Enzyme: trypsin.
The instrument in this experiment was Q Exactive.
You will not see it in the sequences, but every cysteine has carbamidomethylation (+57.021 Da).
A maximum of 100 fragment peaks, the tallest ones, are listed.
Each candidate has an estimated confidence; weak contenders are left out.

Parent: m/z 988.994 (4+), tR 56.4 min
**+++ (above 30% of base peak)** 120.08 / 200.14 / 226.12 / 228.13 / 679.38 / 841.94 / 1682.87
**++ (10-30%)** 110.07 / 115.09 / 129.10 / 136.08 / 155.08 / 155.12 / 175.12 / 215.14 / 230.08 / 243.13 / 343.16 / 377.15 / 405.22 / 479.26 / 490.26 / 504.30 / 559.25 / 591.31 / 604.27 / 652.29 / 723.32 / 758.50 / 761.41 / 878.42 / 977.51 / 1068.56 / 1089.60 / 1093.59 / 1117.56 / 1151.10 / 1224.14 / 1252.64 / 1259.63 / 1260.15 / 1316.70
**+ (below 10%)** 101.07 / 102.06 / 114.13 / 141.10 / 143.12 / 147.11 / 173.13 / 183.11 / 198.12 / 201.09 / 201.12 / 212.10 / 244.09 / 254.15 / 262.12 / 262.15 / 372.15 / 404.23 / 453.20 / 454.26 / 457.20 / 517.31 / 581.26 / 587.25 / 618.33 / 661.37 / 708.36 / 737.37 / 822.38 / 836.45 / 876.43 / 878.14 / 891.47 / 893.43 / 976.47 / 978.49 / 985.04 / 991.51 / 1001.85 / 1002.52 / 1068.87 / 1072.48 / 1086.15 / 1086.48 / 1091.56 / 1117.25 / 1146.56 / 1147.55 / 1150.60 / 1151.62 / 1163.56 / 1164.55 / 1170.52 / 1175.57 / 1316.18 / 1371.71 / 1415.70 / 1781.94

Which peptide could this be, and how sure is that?
NIDNFFAENEQLAFNPGHIVPGLYYSEDKLLQTR
ID confidence: confident, 99%
Competing matches: n/a

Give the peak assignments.
ion	m/z
Q immonium	101.07
E immonium	102.06
H immonium	110.07
F immonium	120.08
Y immonium	136.08
internal-PG	155.08
y1	175.12
a2	200.14
internal-AE	201.09
internal-NP	212.10
b2	228.13
internal-DN	230.08
internal-EN	244.09
internal-VPG	254.15
internal-NF	262.12
b3	343.16
internal-NEQ	372.15
internal-DNF	377.15
y3	404.23
internal-PGHI	405.22
b4	457.20
internal-PGHIV	504.30
y4	517.31
b5-NH3	587.25
b5	604.27
y11^2	708.36
y6	758.50
b7	822.38
y14^2	841.94
y15^2	891.47
y9	1089.60
y19^2	1093.59
y29^3	1117.25
y20^2	1150.60
y20^2 isotope	1151.10
b21-H2O^2	1175.57
y21^2	1224.14
y10	1252.64
y23^2	1316.18
y24-NH3^2	1371.71
y11	1415.70
y14	1682.87
y15	1781.94

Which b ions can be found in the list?
b2, b3, b4, b5 and b7.

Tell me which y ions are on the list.
y1, y3, y4, y6, y9, y10, y11, y14, y15, y19, y20, y21, y23 and y29.

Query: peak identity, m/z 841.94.
For m/z 841.94, the assignment is y14^2: the last 14 residues (PGLYYSEDKLLQTR), charge 2+.